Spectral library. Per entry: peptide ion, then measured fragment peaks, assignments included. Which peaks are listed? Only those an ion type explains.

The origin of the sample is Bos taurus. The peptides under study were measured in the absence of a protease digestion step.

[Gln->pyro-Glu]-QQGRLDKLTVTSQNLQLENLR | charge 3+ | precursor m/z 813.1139
- 531.29 | 1 "y(4)"
- 644.37 | 2 "y(5)"
- 681.33 | 2 "b(6)"
- 772.43 | 4 "y(6)"
- 885.51 | 3 "y(7)"
- 922.51 | 1 "b(8)"
- 999.55 | 5 "y(8)"
- 1094.63 | 2 "a(10)"
- 1122.62 | 2 "b(10)"
- 1127.61 | 2 "y(9)"
- 1205.66 | 1 "b(11)-H2O"
- 1214.64 | 5 "y(10)"
- 1223.67 | 1 "b(11)"
- 1315.69 | 5 "y(11)"
- 1420.74 | 1 "b(13)-H2O"
- 1438.76 | 2 "b(13)"
- 1552.80 | 3 "b(14)"
- 1665.89 | 2 "b(15)"
- 1793.95 | 2 "b(16)"
- 1907.03 | 1 "b(17)"
- 2437.31 | 100 "parent"
Confidence in the match: 99%